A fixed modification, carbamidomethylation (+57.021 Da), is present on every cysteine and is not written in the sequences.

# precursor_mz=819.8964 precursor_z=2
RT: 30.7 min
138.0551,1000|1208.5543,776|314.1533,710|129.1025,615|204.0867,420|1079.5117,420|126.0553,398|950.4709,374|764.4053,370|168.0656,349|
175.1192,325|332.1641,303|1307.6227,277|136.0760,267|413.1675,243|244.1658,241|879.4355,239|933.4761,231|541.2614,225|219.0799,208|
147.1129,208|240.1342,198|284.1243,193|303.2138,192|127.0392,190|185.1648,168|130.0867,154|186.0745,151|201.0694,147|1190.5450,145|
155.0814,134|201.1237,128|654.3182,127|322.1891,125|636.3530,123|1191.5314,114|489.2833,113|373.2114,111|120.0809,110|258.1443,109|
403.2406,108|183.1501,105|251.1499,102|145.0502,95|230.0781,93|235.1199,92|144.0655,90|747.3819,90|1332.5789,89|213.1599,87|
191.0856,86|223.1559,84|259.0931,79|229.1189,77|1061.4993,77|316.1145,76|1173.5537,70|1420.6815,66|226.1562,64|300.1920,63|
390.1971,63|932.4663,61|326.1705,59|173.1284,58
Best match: MSLVEEADQFGEKR
Certainty: 0.99
Runners-up: -
Mods: none; Elemental formula: C69H111N19O25S; Calculated mass: 1637.7719 Da; Mass error: +3.9 ppm; Backbone bonds with an ion: 11 of 13; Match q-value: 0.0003; Residues whose order the peaks leave open: M1-S2, G11-E12
Peak labels: [(120.0809, "immonium F"), (173.1284, "int SL-CO"), (175.1192, "y1"), (185.1648, "int LV-CO"), (191.0856, "a2"), (201.0694, "b2-H2O"), (201.1237, "int SL"), (213.1599, "int LV"), (219.0799, "b2"), (229.1189, "int VE"), (240.1342, "int EK-H2O"), (258.1443, "int EK"), (259.0931, "int EE"), (300.1920, "int SLV"), (303.2138, "y2"), (314.1533, "b3-H2O"), (316.1145, "int EAD"), (332.1641, "b3"), (489.2833, "y4"), (636.3530, "y5"), (654.3182, "y11^2"), (747.3819, "y6-NH3"), (764.4053, "y6"), (879.4355, "y7"), (932.4663, "y8-H2O"), (950.4709, "y8"), (1061.4993, "y9-H2O"), (1079.5117, "y9"), (1190.5450, "y10-H2O"), (1191.5314, "y10-NH3"), (1208.5543, "y10"), (1307.6227, "y11")]

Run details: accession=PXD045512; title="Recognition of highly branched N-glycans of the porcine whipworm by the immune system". The sample derives from Trichuris suis. Proteins were proteolysed with trypsin. These spectra were measured on Q Exactive.